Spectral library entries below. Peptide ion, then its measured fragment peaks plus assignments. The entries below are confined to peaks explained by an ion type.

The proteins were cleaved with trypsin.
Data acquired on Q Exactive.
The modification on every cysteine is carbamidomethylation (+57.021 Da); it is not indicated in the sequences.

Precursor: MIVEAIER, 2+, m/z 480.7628
```
72.0818=131 imm(V)
86.0974=150 imm(L/I)
102.0559=14 imm(E)
104.0537=245 imm(M)
175.1200=112 y1
185.1658=31 internal IV-CO
201.1246=54 internal VE-CO
213.1606=22 internal IV
217.1381=1000 a2
229.1196=53 internal VE
245.1332=284 b2
287.1369=27 y2-NH3
300.1572=37 internal VEA
304.1635=22 y2
344.2027=21 b3
358.7025=12 y6++
400.2197=14 y3-NH3
413.2424=11 internal IVEA
417.2477=42 y3
488.2854=216 y4
599.3184=30 y5-H2O
617.3290=286 y5
699.3723=10 y6-NH3
716.3981=732 y6
829.4827=96 y7
```
Probability: 0.99

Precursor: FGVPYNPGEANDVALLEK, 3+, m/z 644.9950
```
136.0763=505 imm(Y)
147.1132=388 y1
205.0984=620 b2
254.1522=289 internal GVP
258.1467=302 y2-H2O
276.1572=308 y2
284.1262=432 internal PGE
304.1664=150 b3
355.1630=354 internal PGEA
375.1685=860 internal PYN
389.2425=421 y3
502.3269=350 y4
564.2893=142 b5
573.3640=1000 y5
584.2353=262 internal PGEAND
619.8202=126 y12-NH3++
628.3315=675 y12++
650.3337=157 a6
661.3002=154 b6-NH3
672.4349=374 y6
678.3303=394 b6
787.4646=344 y7
901.5048=407 y8
972.5568=532 y9
1158.6152=159 y11
1255.6576=365 y12
```
Probability: 0.90
Other candidates: FGVPYNPGEANDVALIEK 0.10

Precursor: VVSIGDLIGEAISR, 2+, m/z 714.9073
```
169.0975=25 internal VS-H2O
171.1496=673 a2
173.1289=356 internal SI-CO
175.1194=115 y1
187.1083=40 internal VS
199.1446=454 b2
201.1239=173 internal SI
258.1443=44 internal SIG
262.1520=95 y2
268.1661=314 b3-H2O
286.1414=88 internal IGD
286.1767=295 b3
357.2142=27 internal VSIG
373.1726=103 internal SIGD
375.2372=45 y3
381.2507=53 b4-H2O
446.2732=142 y4
571.3093=35 b6
575.3161=78 y5
632.3378=772 y6
684.3893=27 b7
745.4226=465 y7
858.5082=294 y8
973.5340=231 y9
1030.5553=1000 y10
1143.6389=188 y11
1212.6533=44 y12-H2O
1230.6725=751 y12
```
Probability: 0.99